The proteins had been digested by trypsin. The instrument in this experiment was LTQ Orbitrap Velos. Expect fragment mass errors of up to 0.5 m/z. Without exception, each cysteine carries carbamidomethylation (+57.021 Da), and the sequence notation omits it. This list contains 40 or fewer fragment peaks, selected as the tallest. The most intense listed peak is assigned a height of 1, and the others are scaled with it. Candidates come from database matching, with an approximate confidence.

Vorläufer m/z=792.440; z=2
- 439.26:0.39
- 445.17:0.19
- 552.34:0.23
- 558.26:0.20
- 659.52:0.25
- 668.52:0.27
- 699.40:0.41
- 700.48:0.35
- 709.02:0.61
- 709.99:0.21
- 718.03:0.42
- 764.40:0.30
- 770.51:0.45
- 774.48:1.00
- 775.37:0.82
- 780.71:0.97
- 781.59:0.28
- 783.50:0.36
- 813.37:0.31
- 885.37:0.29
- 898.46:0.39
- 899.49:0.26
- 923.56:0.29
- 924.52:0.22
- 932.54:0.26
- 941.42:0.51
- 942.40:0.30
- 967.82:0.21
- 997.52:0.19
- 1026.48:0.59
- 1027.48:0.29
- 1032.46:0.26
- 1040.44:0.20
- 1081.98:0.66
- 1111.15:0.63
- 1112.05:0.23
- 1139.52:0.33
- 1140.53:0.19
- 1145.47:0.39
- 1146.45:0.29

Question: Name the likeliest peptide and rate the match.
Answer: AMEIIQQAFINVAK[+8.0142] (secure)

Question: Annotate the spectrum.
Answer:
y4: 439.26
b4: 445.17
y5: 552.34
b5: 558.26
y6: 699.40
y7: 770.51
precursor-18^2: 783.50
b8: 885.37
y8: 898.46
y8+i: 899.49
y9: 1026.48
y9+i: 1027.48
b9: 1032.46
y10: 1139.52
y10+i: 1140.53
b10: 1145.47
b10+i: 1146.45

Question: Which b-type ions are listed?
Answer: b4, b5, b8, b9 and b10.

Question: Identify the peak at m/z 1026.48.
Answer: What appears at m/z 1026.48 is y9, namely the last 9 residues (QQAFINVAK), charge 1+.

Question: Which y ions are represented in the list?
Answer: y4, y5, y6, y7, y8, y9 and y10.